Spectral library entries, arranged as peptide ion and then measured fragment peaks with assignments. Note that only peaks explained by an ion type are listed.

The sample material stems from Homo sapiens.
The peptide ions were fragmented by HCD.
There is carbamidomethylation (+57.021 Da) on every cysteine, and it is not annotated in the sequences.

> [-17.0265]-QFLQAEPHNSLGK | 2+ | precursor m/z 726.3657
(1063.515,205) y10-NH3
(952.482,498) y9
(881.440,360) y8
(752.403,999) y7
(571.288,266) b5
(532.265,195) y10-NH3^2+
(531.764,157) y10-H2O^2+
(518.296,98) y5
(500.249,298) b4
(404.250,105) y4
(372.190,418) b3
(204.133,173) y2
(186.123,189) y2-H2O
Posterior probability: 0.99

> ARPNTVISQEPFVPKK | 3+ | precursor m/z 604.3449
(1096.575,180) b10
(1059.580,157) y9
(967.525,111) b9
(844.489,103) y7
(839.473,117) b8
(752.440,422) b7
(724.445,132) a7
(715.450,602) y6
(639.357,764) b6
(611.363,201) a6
(540.289,484) b5
(522.279,102) b5-H2O
(471.328,121) y4
(376.726,122) b7^2+
(372.260,999) y3
(358.228,191) y6^2+
(345.141,108) internal SQE
(320.182,150) b6^2+
(270.648,100) b5^2+
(245.128,163) internal PF
(226.155,543) internal PK
(217.133,108) internal PF-CO
(216.098,258) internal NT
(201.123,108) internal TV
(173.128,112) internal TV-CO
(147.113,242) y1
(130.087,126) y1-NH3
(129.102,514) y1-H2O
(120.081,458) immonium F
(102.055,131) immonium E
(101.071,147) immonium Q
Posterior probability: 0.99